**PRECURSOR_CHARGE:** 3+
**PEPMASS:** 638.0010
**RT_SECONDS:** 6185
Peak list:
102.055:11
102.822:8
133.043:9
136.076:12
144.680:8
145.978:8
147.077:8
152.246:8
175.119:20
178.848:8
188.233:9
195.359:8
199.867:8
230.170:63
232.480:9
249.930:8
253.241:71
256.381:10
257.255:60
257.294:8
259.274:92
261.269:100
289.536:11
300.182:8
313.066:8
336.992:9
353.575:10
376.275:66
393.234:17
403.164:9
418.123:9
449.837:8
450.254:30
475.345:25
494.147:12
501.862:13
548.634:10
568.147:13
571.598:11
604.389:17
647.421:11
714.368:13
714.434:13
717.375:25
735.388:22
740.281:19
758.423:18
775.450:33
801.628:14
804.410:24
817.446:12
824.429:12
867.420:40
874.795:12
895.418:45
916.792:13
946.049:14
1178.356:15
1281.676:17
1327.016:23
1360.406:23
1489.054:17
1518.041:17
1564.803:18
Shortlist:
  [TMT6plex]-YGPSTC[Carbamidomethyl]LEGNEVK[TMT6plex] [99%]
Modifications: a TMT 6/10/11-plex tag on the N-terminus, carbamidomethylation on C6 and a TMT 6/10/11-plex tag on K13 | Calculated mass: 1910.9814 Da | Share of listed intensity explained: 34% | Bonds covered: 8 of 12 | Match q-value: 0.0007 | Protein's organism: Mytilus galloprovincialis
What each peak is:
* 102.055 = Imm-E
* 133.043 = Imm-C(cam)
* 136.076 = Imm-Y
* 230.170 = cleaved tag
* 376.275 = y1
* 393.234 = b1
* 403.164 = internal C[Carbamidomethyl]LE
* 450.254 = b2
* 475.345 = y2
* 604.389 = y3
* 717.375 = b5-H2O
* 735.388 = b5
* 758.423 = y5-NH3
* 775.450 = y5
* 867.420 = a6
* 895.418 = b6

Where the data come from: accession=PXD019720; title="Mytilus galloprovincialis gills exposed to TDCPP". Species of origin: Mytilus galloprovincialis. Recorded for this sample: run type: fraction series; material: gills; mixed conditions: control, solvent control (acetone) and TDCPP 10 µg/L at 7 and 28 days; extract: high pH reversed-phase peptide fraction; fraction: fraction 3. Protease for the digest: trypsin. Note that the instrument was LTQ Orbitrap Elite.